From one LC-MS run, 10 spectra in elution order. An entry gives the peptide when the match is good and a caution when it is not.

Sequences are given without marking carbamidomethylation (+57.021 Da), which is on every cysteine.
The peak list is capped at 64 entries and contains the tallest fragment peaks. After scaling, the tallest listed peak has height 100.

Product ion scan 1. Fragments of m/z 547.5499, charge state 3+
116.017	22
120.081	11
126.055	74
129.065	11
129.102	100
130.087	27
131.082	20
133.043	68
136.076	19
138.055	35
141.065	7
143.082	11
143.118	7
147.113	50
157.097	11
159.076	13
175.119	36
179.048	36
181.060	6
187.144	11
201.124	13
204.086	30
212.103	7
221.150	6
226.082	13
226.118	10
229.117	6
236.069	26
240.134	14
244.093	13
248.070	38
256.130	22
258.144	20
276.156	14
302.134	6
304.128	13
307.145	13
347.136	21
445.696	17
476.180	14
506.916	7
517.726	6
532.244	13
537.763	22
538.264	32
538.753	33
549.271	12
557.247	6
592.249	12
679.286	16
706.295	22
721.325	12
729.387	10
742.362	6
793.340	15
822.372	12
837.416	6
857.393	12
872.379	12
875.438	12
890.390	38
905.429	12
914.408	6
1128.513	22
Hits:
1. SCVENCPSNSNDEK picked at isotope +1 99%
Molecular formula: C61H98N20O29S2
Matched intensity: 37%
Taxon: Giardia intestinalis
Observed mass: 1639.628 Da (M+1 peak)
Interpreted peaks:
116.017	22	unassigned
120.081	11	unassigned
126.055	74	unassigned
129.065	11	unassigned
129.102	100	y1-H2O
130.087	27	y1-NH3
131.082	20	unassigned
133.043	68	Imm-C(cam)
136.076	19	unassigned
138.055	35	unassigned
141.065	7	unassigned
143.082	11	unassigned
143.118	7	unassigned
147.113	50	y1
157.097	11	unassigned
159.076	13	unassigned
175.119	36	unassigned
179.048	36	unassigned
181.060	6	unassigned
187.144	11	unassigned
201.124	13	unassigned
204.086	30	unassigned
212.103	7	unassigned
221.150	6	unassigned
226.082	13	unassigned
226.118	10	unassigned
229.117	6	unassigned
236.069	26	unassigned
240.134	14	unassigned
244.093	13	unassigned
248.070	38	b2
256.130	22	unassigned
258.144	20	y2-H2O
276.156	14	y2
302.134	6	unassigned
304.128	13	unassigned
307.145	13	unassigned
347.136	21	b3
445.696	17	y8^2
476.180	14	b4
506.916	7	unassigned
517.726	6	unassigned
532.244	13	unassigned
537.763	22	unassigned
538.264	32	unassigned
538.753	33	unassigned
549.271	12	unassigned
557.247	6	unassigned
592.249	12	y5
679.286	16	unassigned
706.295	22	y6
721.325	12	unassigned
729.387	10	unassigned
742.362	6	unassigned
793.340	15	y7
822.372	12	unassigned
837.416	6	unassigned
857.393	12	unassigned
872.379	12	y8-H2O
875.438	12	unassigned
890.390	38	y8
905.429	12	unassigned
914.408	6	unassigned
1128.513	22	unassigned

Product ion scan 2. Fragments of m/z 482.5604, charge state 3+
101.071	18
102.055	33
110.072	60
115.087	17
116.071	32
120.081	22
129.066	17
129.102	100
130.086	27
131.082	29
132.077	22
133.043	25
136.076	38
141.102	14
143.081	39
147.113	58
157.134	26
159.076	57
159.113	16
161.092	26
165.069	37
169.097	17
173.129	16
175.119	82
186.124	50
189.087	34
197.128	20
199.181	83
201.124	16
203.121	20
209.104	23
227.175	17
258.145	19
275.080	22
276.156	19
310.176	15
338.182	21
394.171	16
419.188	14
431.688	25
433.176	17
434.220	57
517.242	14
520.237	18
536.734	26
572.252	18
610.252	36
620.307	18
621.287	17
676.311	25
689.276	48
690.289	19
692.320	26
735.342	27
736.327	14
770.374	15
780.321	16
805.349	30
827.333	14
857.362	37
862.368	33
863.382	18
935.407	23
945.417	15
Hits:
1. STIAHAQDTTEDR picked at isotope +1 99%
Molecular formula: C57H93N19O25
Matched intensity: 20%
Taxon: Giardia intestinalis
Observed mass: 1444.659 Da (M+1 peak)
Interpreted peaks:
101.071	18	Imm-Q
102.055	33	Imm-E
110.072	60	Imm-H
115.087	17	unassigned
116.071	32	unassigned
120.081	22	unassigned
129.066	17	unassigned
129.102	100	unassigned
130.086	27	unassigned
131.082	29	unassigned
132.077	22	unassigned
133.043	25	unassigned
136.076	38	unassigned
141.102	14	unassigned
143.081	39	unassigned
147.113	58	unassigned
157.134	26	unassigned
159.076	57	unassigned
159.113	16	unassigned
161.092	26	a2
165.069	37	unassigned
169.097	17	unassigned
173.129	16	unassigned
175.119	82	y1
186.124	50	unassigned
189.087	34	b2
197.128	20	unassigned
199.181	83	unassigned
201.124	16	unassigned
203.121	20	unassigned
209.104	23	unassigned
227.175	17	unassigned
258.145	19	unassigned
275.080	22	unassigned
276.156	19	unassigned
310.176	15	unassigned
338.182	21	unassigned
394.171	16	unassigned
419.188	14	y3
431.688	25	unassigned
433.176	17	unassigned
434.220	57	unassigned
517.242	14	unassigned
520.237	18	y4
536.734	26	y9^2
572.252	18	y10^2
610.252	36	unassigned
620.307	18	unassigned
621.287	17	y5
676.311	25	unassigned
689.276	48	unassigned
690.289	19	unassigned
692.320	26	unassigned
735.342	27	unassigned
736.327	14	unassigned
770.374	15	unassigned
780.321	16	unassigned
805.349	30	unassigned
827.333	14	unassigned
857.362	37	unassigned
862.368	33	unassigned
863.382	18	unassigned
935.407	23	y8
945.417	15	unassigned

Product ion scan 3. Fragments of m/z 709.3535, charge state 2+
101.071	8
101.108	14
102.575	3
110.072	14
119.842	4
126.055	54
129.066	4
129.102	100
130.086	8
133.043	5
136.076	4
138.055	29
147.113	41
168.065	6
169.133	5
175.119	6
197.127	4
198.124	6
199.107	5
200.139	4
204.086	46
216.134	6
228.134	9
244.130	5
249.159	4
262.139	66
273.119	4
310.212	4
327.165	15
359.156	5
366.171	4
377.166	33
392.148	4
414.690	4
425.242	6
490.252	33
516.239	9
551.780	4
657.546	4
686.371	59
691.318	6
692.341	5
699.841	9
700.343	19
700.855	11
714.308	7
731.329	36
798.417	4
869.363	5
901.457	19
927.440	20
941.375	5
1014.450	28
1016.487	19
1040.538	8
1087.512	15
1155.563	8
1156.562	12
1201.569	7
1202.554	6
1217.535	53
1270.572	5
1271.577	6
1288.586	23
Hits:
1. KSNADSQPVLDDK picked at isotope +1 99%
Molecular formula: C58H97N17O24
Matched intensity: 65%
Taxon: Giardia intestinalis
Observed mass: 1416.692 Da (M+1 peak)
Interpreted peaks:
101.071	8	Imm-Q
101.108	14	a1
102.575	3	unassigned
110.072	14	unassigned
119.842	4	unassigned
126.055	54	unassigned
129.066	4	unassigned
129.102	100	y1-H2O
130.086	8	y1-NH3
133.043	5	unassigned
136.076	4	unassigned
138.055	29	unassigned
147.113	41	y1
168.065	6	unassigned
169.133	5	internal PV-CO
175.119	6	unassigned
197.127	4	internal PV
198.124	6	b2-H2O
199.107	5	b2-NH3
200.139	4	unassigned
204.086	46	unassigned
216.134	6	b2
228.134	9	unassigned
244.130	5	y2-H2O
249.159	4	unassigned
262.139	66	y2
273.119	4	internal SNA
310.212	4	internal PVL
327.165	15	unassigned
359.156	5	y3-H2O
366.171	4	b7^2
377.166	33	y3
392.148	4	unassigned
414.690	4	b8^2
425.242	6	internal PVLD
490.252	33	y4
516.239	9	b5
551.780	4	unassigned
657.546	4	unassigned
686.371	59	y6
691.318	6	unassigned
692.341	5	unassigned
699.841	9	prec-H2O^2
700.343	19	prec-NH3^2
700.855	11	unassigned
714.308	7	b7-NH3
731.329	36	b7
798.417	4	unassigned
869.363	5	unassigned
901.457	19	y8
927.440	20	b9
941.375	5	unassigned
1014.450	28	unassigned
1016.487	19	y9
1040.538	8	b10
1087.512	15	y10
1155.563	8	b11
1156.562	12	b11 13C
1201.569	7	y11
1202.554	6	unassigned
1217.535	53	unassigned
1270.572	5	b12
1271.577	6	y12-NH3
1288.586	23	y12

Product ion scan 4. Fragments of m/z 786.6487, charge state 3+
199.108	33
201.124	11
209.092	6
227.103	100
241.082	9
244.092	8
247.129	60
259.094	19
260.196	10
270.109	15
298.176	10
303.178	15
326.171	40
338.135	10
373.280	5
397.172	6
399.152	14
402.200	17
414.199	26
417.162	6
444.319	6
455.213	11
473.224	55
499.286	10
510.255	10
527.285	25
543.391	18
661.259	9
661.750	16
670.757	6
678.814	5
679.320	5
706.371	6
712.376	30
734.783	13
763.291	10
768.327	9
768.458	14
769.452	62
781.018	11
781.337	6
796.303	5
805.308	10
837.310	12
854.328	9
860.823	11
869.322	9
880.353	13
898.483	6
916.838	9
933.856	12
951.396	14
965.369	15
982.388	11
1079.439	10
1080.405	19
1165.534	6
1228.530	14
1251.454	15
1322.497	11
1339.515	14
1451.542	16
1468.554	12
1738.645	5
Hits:
1. QTENHDEQDGNAEGTEEPEVE picked at isotope +1 90%
Molecular formula: C92H137N27O46
Matched intensity: 33%
Taxon: Giardia intestinalis
Observed mass: 2356.924 Da (M+1 peak)
Interpreted peaks:
199.108	33	unassigned
201.124	11	unassigned
209.092	6	unassigned
227.103	100	unassigned
241.082	9	unassigned
244.092	8	unassigned
247.129	60	y2
259.094	19	unassigned
260.196	10	unassigned
270.109	15	unassigned
298.176	10	unassigned
303.178	15	unassigned
326.171	40	internal PEV
338.135	10	unassigned
373.280	5	unassigned
397.172	6	unassigned
399.152	14	unassigned
402.200	17	unassigned
414.199	26	unassigned
417.162	6	internal EGTE
444.319	6	unassigned
455.213	11	y4-H2O
473.224	55	y4
499.286	10	unassigned
510.255	10	unassigned
527.285	25	unassigned
543.391	18	unassigned
661.259	9	b12-H2O^2
661.750	16	b12-NH3^2
670.757	6	unassigned
678.814	5	unassigned
679.320	5	unassigned
706.371	6	unassigned
712.376	30	unassigned
734.783	13	b13^2
763.291	10	b14^2
768.327	9	unassigned
768.458	14	unassigned
769.452	62	unassigned
781.018	11	unassigned
781.337	6	unassigned
796.303	5	unassigned
805.308	10	b15-NH3^2
837.310	12	unassigned
854.328	9	b7
860.823	11	unassigned
869.322	9	unassigned
880.353	13	unassigned
898.483	6	unassigned
916.838	9	unassigned
933.856	12	b17-H2O^2
951.396	14	unassigned
965.369	15	unassigned
982.388	11	b8
1079.439	10	unassigned
1080.405	19	unassigned
1165.534	6	unassigned
1228.530	14	unassigned
1251.454	15	b11-NH3
1322.497	11	b12-NH3
1339.515	14	b12
1451.542	16	b13-NH3
1468.554	12	b13
1738.645	5	b16-NH3

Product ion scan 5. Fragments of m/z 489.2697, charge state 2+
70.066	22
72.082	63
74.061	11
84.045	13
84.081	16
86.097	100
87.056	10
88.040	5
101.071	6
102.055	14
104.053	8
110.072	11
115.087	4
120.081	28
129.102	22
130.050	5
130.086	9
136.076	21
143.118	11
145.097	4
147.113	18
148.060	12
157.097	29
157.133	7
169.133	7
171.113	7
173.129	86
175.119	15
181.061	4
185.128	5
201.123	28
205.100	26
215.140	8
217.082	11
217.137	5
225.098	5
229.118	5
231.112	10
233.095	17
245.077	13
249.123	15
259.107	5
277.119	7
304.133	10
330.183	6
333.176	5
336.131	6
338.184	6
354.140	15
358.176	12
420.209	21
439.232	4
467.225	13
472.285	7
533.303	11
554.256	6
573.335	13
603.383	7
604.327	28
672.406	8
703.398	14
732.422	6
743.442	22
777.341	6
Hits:
1. TMAVTSPIR picked at isotope +2 70%
2. other 30%
Observed mass: 976.525 Da (M+2 peak)
Interpreted peaks:
70.066	22	Imm-P
72.082	63	Imm-V
74.061	11	a1
84.045	13	unassigned
84.081	16	unassigned
86.097	100	Imm-L/I
87.056	10	unassigned
88.040	5	unassigned
101.071	6	unassigned
102.055	14	unassigned
104.053	8	Imm-M
110.072	11	unassigned
115.087	4	unassigned
120.081	28	unassigned
129.102	22	unassigned
130.050	5	unassigned
130.086	9	unassigned
136.076	21	unassigned
143.118	11	unassigned
145.097	4	unassigned
147.113	18	unassigned
148.060	12	unassigned
157.097	29	unassigned
157.133	7	unassigned
169.133	7	unassigned
171.113	7	unassigned
173.129	86	unassigned
175.119	15	y1
181.061	4	unassigned
185.128	5	unassigned
201.123	28	unassigned
205.100	26	a2
215.140	8	unassigned
217.082	11	unassigned
217.137	5	unassigned
225.098	5	unassigned
229.118	5	unassigned
231.112	10	unassigned
233.095	17	b2
245.077	13	unassigned
249.123	15	unassigned
259.107	5	unassigned
277.119	7	unassigned
304.133	10	b3
330.183	6	unassigned
333.176	5	unassigned
336.131	6	unassigned
338.184	6	unassigned
354.140	15	unassigned
358.176	12	unassigned
420.209	21	unassigned
439.232	4	unassigned
467.225	13	unassigned
472.285	7	y4
533.303	11	unassigned
554.256	6	unassigned
573.335	13	y5
603.383	7	unassigned
604.327	28	unassigned
672.406	8	y6
703.398	14	unassigned
732.422	6	unassigned
743.442	22	y7
777.341	6	unassigned

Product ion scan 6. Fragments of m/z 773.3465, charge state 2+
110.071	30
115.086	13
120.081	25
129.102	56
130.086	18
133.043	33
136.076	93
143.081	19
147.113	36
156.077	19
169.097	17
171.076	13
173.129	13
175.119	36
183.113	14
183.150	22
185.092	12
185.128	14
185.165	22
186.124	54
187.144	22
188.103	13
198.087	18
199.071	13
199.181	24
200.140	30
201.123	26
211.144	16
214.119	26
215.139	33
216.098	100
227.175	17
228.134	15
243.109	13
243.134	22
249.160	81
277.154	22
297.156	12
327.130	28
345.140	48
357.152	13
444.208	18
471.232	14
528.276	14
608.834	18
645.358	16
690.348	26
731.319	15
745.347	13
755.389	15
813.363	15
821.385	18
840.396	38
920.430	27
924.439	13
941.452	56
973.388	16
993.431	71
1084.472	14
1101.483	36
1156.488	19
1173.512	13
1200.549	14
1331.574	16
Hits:
1. NVGTSLCSGFSCAGK picked at isotope +1 75%
2. other 25%
Observed mass: 1544.678 Da (M+1 peak)
Interpreted peaks:
110.071	30	unassigned
115.086	13	unassigned
120.081	25	Imm-F
129.102	56	y1-H2O
130.086	18	y1-NH3
133.043	33	Imm-C(cam)
136.076	93	unassigned
143.081	19	unassigned
147.113	36	y1
156.077	19	unassigned
169.097	17	unassigned
171.076	13	unassigned
173.129	13	unassigned
175.119	36	unassigned
183.113	14	unassigned
183.150	22	unassigned
185.092	12	unassigned
185.128	14	unassigned
185.165	22	unassigned
186.124	54	a2
187.144	22	unassigned
188.103	13	unassigned
198.087	18	unassigned
199.071	13	unassigned
199.181	24	unassigned
200.140	30	unassigned
201.123	26	unassigned
211.144	16	unassigned
214.119	26	b2
215.139	33	unassigned
216.098	100	unassigned
227.175	17	unassigned
228.134	15	unassigned
243.109	13	unassigned
243.134	22	unassigned
249.160	81	unassigned
277.154	22	unassigned
297.156	12	unassigned
327.130	28	unassigned
345.140	48	unassigned
357.152	13	unassigned
444.208	18	unassigned
471.232	14	unassigned
528.276	14	unassigned
608.834	18	unassigned
645.358	16	unassigned
690.348	26	unassigned
731.319	15	unassigned
745.347	13	unassigned
755.389	15	unassigned
813.363	15	y8
821.385	18	unassigned
840.396	38	unassigned
920.430	27	unassigned
924.439	13	unassigned
941.452	56	unassigned
973.388	16	y9
993.431	71	unassigned
1084.472	14	unassigned
1101.483	36	unassigned
1156.488	19	y11-NH3
1173.512	13	y11
1200.549	14	unassigned
1331.574	16	y13

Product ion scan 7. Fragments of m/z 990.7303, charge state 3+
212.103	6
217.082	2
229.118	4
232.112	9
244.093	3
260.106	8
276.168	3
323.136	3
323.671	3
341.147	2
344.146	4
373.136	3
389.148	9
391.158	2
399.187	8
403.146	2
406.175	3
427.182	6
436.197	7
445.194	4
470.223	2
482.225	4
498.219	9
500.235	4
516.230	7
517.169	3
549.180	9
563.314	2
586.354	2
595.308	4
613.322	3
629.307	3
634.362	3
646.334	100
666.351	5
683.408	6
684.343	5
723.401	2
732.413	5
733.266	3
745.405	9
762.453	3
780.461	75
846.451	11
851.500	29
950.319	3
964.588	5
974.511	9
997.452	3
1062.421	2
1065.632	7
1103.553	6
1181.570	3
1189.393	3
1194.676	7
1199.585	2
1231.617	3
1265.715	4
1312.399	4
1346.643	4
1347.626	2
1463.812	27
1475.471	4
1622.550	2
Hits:
1. CVECPSGCDSCYFDQEQTVPICTR picked at isotope +2 99%
Molecular formula: C119H182N34O45S5
Matched intensity: 44%
Taxon: Giardia intestinalis
Observed mass: 2969.169 Da (M+2 peak)
Interpreted peaks:
212.103	6	unassigned
217.082	2	unassigned
229.118	4	internal VE
232.112	9	a2
244.093	3	internal DQ
260.106	8	b2
276.168	3	y2
323.136	3	unassigned
323.671	3	y5^2
341.147	2	unassigned
344.146	4	unassigned
373.136	3	internal DQE
389.148	9	b3
391.158	2	unassigned
399.187	8	unassigned
403.146	2	unassigned
406.175	3	unassigned
427.182	6	unassigned
436.197	7	y3
445.194	4	unassigned
470.223	2	unassigned
482.225	4	unassigned
498.219	9	unassigned
500.235	4	unassigned
516.230	7	unassigned
517.169	3	internal PSGCD
549.180	9	b4
563.314	2	unassigned
586.354	2	unassigned
595.308	4	unassigned
613.322	3	unassigned
629.307	3	y5-NH3
634.362	3	unassigned
646.334	100	y5
666.351	5	unassigned
683.408	6	unassigned
684.343	5	unassigned
723.401	2	unassigned
732.413	5	unassigned
733.266	3	b6
745.405	9	y6
762.453	3	unassigned
780.461	75	unassigned
846.451	11	y7
851.500	29	unassigned
950.319	3	b8
964.588	5	unassigned
974.511	9	y8
997.452	3	unassigned
1062.421	2	unassigned
1065.632	7	unassigned
1103.553	6	y9
1181.570	3	unassigned
1189.393	3	unassigned
1194.676	7	unassigned
1199.585	2	unassigned
1231.617	3	y10
1265.715	4	unassigned
1312.399	4	b11
1346.643	4	y11
1347.626	2	unassigned
1463.812	27	unassigned
1475.471	4	b12
1622.550	2	b13

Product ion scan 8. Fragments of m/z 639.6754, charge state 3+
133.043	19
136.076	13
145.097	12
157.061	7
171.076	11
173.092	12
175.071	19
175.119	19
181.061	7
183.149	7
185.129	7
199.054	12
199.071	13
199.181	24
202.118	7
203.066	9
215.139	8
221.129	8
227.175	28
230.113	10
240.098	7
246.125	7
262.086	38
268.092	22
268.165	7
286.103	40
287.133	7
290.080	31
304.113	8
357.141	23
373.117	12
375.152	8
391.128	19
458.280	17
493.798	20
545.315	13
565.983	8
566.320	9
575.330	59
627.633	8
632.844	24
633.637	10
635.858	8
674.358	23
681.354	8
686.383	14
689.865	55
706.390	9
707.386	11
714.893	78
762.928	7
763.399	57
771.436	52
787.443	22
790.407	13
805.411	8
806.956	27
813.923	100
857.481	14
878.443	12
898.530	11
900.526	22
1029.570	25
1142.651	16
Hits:
1. DSTALGTQLELLEQNRK picked at isotope +1 99%
Molecular formula: C80H138N24O30
Matched intensity: 35%
Taxon: Giardia intestinalis
Observed mass: 1916.004 Da (M+1 peak)
Interpreted peaks:
133.043	19	unassigned
136.076	13	unassigned
145.097	12	unassigned
157.061	7	unassigned
171.076	11	unassigned
173.092	12	unassigned
175.071	19	a2
175.119	19	unassigned
181.061	7	unassigned
183.149	7	unassigned
185.129	7	unassigned
199.054	12	unassigned
199.071	13	unassigned
199.181	24	unassigned
202.118	7	unassigned
203.066	9	b2
215.139	8	unassigned
221.129	8	unassigned
227.175	28	unassigned
230.113	10	unassigned
240.098	7	unassigned
246.125	7	unassigned
262.086	38	unassigned
268.092	22	unassigned
268.165	7	unassigned
286.103	40	b3-H2O
287.133	7	internal GTQ
290.080	31	unassigned
304.113	8	b3
357.141	23	b4-H2O
373.117	12	unassigned
375.152	8	b4
391.128	19	unassigned
458.280	17	unassigned
493.798	20	unassigned
545.315	13	y4
565.983	8	unassigned
566.320	9	unassigned
575.330	59	unassigned
627.633	8	unassigned
632.844	24	unassigned
633.637	10	unassigned
635.858	8	y10^2
674.358	23	y5
681.354	8	unassigned
686.383	14	y11^2
689.865	55	unassigned
706.390	9	unassigned
707.386	11	unassigned
714.893	78	y12^2
762.928	7	y13-NH3^2
763.399	57	unassigned
771.436	52	y13^2
787.443	22	y6
790.407	13	unassigned
805.411	8	unassigned
806.956	27	y14^2
813.923	100	unassigned
857.481	14	y15^2
878.443	12	unassigned
898.530	11	unassigned
900.526	22	y7
1029.570	25	y8
1142.651	16	y9

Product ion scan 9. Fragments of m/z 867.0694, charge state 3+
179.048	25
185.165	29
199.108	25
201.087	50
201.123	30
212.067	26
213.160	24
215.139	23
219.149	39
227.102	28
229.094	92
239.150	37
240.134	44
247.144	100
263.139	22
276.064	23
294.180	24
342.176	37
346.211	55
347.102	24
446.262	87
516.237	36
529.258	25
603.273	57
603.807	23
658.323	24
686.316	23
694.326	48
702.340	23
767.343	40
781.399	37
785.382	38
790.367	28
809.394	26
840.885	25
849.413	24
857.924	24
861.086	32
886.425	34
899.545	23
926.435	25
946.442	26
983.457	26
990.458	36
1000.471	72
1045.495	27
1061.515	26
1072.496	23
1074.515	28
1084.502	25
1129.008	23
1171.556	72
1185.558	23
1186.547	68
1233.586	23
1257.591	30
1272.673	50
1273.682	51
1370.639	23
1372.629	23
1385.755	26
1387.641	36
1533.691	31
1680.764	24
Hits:
1. NNLNYDALFYAQSSASHVSPEDR picked at isotope +1 99%
Molecular formula: C112H164N32O40
Matched intensity: 25%
Taxon: Giardia intestinalis
Observed mass: 2598.186 Da (M+1 peak)
Interpreted peaks:
179.048	25	unassigned
185.165	29	unassigned
199.108	25	unassigned
201.087	50	unassigned
201.123	30	unassigned
212.067	26	b2-NH3
213.160	24	unassigned
215.139	23	unassigned
219.149	39	unassigned
227.102	28	unassigned
229.094	92	b2
239.150	37	unassigned
240.134	44	unassigned
247.144	100	unassigned
263.139	22	unassigned
276.064	23	unassigned
294.180	24	unassigned
342.176	37	b3
346.211	55	unassigned
347.102	24	unassigned
446.262	87	unassigned
516.237	36	y4
529.258	25	unassigned
603.273	57	y5
603.807	23	unassigned
658.323	24	unassigned
686.316	23	unassigned
694.326	48	unassigned
702.340	23	y6
767.343	40	y14^2
781.399	37	unassigned
785.382	38	unassigned
790.367	28	unassigned
809.394	26	unassigned
840.885	25	y15^2
849.413	24	unassigned
857.924	24	unassigned
861.086	32	unassigned
886.425	34	unassigned
899.545	23	unassigned
926.435	25	y8
946.442	26	unassigned
983.457	26	unassigned
990.458	36	y18^2
1000.471	72	unassigned
1045.495	27	unassigned
1061.515	26	unassigned
1072.496	23	unassigned
1074.515	28	unassigned
1084.502	25	y10
1129.008	23	y20^2
1171.556	72	unassigned
1185.558	23	y21^2
1186.547	68	unassigned
1233.586	23	y22-H2O^2
1257.591	30	unassigned
1272.673	50	unassigned
1273.682	51	unassigned
1370.639	23	y13
1372.629	23	unassigned
1385.755	26	unassigned
1387.641	36	unassigned
1533.691	31	y14
1680.764	24	y15

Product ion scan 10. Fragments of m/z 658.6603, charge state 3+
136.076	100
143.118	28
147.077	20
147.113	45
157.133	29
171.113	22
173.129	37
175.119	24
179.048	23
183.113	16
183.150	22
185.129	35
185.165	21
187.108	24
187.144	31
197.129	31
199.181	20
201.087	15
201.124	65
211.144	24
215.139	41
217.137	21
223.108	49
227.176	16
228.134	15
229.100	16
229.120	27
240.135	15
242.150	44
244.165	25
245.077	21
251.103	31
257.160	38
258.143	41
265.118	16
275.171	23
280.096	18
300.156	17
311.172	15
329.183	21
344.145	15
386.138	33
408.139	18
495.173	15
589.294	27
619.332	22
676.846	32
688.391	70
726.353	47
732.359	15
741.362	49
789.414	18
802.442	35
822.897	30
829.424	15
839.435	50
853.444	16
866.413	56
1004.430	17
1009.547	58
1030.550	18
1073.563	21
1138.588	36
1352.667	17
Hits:
1. AGLSYEDVEGILHNAEQK picked at isotope +1 99%
Molecular formula: C85H133N23O31
Matched intensity: 63%
Taxon: Giardia intestinalis
Observed mass: 1972.959 Da (M+1 peak)
Interpreted peaks:
136.076	100	Imm-Y
143.118	28	internal GL-CO
147.077	20	unassigned
147.113	45	y1
157.133	29	unassigned
171.113	22	internal GL
173.129	37	internal LS-CO
175.119	24	unassigned
179.048	23	unassigned
183.113	16	internal LS-H2O
183.150	22	unassigned
185.129	35	unassigned
185.165	21	unassigned
187.108	24	unassigned
187.144	31	unassigned
197.129	31	unassigned
199.181	20	internal IL-CO
201.087	15	internal AE
201.124	65	internal LS
211.144	24	unassigned
215.139	41	unassigned
217.137	21	unassigned
223.108	49	internal SY-CO
227.176	16	internal IL
228.134	15	unassigned
229.100	16	unassigned
229.120	27	internal VE
240.135	15	unassigned
242.150	44	b3
244.165	25	unassigned
245.077	21	internal ED
251.103	31	internal SY
257.160	38	y2-H2O
258.143	41	y2-NH3
265.118	16	unassigned
275.171	23	y2
280.096	18	unassigned
300.156	17	internal EGI
311.172	15	b4-H2O
329.183	21	b4
344.145	15	internal EDV
386.138	33	unassigned
408.139	18	internal YED
495.173	15	internal SYED
589.294	27	y5
619.332	22	y11^2
676.846	32	y12^2
688.391	70	unassigned
726.353	47	y6
732.359	15	y13-H2O^2
741.362	49	y13^2
789.414	18	unassigned
802.442	35	unassigned
822.897	30	y14^2
829.424	15	unassigned
839.435	50	y7
853.444	16	unassigned
866.413	56	y15^2
1004.430	17	unassigned
1009.547	58	y9
1030.550	18	unassigned
1073.563	21	unassigned
1138.588	36	y10
1352.667	17	y12

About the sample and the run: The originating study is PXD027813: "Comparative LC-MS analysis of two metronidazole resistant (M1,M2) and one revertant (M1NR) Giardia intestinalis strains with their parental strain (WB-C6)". organism=Giardia lamblia ATCC 50803. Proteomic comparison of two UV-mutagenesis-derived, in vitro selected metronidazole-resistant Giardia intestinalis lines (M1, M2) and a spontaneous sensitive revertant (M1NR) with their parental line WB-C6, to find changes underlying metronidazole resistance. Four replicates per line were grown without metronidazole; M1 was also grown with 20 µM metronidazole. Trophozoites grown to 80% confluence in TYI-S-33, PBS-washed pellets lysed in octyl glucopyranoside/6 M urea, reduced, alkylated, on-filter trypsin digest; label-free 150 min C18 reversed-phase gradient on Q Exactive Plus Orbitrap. Experimental condition: material: trophozoite cells; medium: TYI-S-33; strain: WB-C6; genotype: parental, metronidazole sensitive. The proteins were cleaved with trypsin. MS/MS on Q Exactive Plus, fragmentation by HCD.